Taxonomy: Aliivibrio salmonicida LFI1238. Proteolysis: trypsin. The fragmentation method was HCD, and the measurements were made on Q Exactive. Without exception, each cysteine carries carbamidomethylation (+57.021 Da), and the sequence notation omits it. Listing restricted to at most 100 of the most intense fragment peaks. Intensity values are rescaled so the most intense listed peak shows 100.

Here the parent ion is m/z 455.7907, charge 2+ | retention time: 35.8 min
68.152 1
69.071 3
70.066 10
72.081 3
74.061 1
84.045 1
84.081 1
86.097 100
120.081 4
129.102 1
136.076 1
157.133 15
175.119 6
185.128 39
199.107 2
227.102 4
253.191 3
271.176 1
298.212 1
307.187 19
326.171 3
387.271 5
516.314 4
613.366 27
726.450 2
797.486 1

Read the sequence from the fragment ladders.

The precursor has m/z 455.7907 and charge 2+, which gives a neutral mass of 909.567 Da.

y ions: C-terminus first, starting mass water plus a proton (19.018):
y1 175.119: +156.101 = R
y3 387.271: +212.152 = a mass that would fit L/I + V
y4 516.314: +129.043 = E
y5 613.366: +97.052 = P
y6 726.450: +113.084 = L/I
y7 797.486: +71.036 = A
Step from the final y ion to the whole peptide (MH+): 113.09 = L/I

b series, reading in from the N-terminus, initial value a proton (1.007):
b2 185.128: +184.121 = a mass that would fit A + L/I
b3 298.212: +113.084 = L/I

These singly charged ions give only part of the sequence: LALPE[212.152 Da]R. L is written for L/I.

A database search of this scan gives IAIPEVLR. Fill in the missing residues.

212.152 Da is VL, whose residues add up to 212.152.
Calculated mass 909.565 Da; observed 909.567 Da.

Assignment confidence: 99%
Assignments: y1 175.12; y3 387.27; y4 516.31; y5 613.37; y5++ 307.19; y6 726.45; y7 797.49; b2 185.13; b3 298.21; y2-NH3 271.18; a2 157.13; internal PE-CO 199.11; internal PE 227.10; internal PEV 326.17; P immonium 70.07; V immonium 72.08; E-H2O immonium 84.05; L/I immonium 86.10